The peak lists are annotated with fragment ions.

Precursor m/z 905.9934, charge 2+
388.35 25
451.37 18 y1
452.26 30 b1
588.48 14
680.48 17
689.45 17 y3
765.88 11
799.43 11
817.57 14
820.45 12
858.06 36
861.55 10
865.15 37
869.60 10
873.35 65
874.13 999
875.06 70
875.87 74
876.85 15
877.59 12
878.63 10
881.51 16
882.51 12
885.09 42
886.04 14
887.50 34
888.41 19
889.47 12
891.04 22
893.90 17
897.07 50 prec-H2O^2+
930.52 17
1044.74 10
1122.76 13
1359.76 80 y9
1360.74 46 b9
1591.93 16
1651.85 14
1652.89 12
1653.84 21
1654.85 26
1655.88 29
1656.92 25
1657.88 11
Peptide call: [TMTpro]-M[Oxidation]PSMNIQTHK[TMTpro]
How sure: strong, 90%
Modified residues: a TMTpro tag on the N-terminus, oxidation on M1 and a TMTpro tag on K10
Molecular formula: C65[13C]14H133N17[15N]4O22S2
Bond coverage: 3 of 9
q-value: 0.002
Organism: Homo sapiens
Neutral mass: 1809.972 Da
Stretches of unproven order: P2-Q7, T8-H9

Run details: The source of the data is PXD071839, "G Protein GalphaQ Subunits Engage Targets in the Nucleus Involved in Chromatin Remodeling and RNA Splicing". Material from Homo sapiens was analysed. The sample: strain: HEK293A; material: cells; extract: streptavidin pulldown of biotinylated proteins; multiplexed conditions: Galphaq(Q209L)-TurboID, Galphaq(wild type)-TurboID, TurboID-CaaX control. Enzyme used for proteolysis: trypsin. Acquisition: CID on Orbitrap Fusion. Fragment m/z values are accurate only to about 0.5.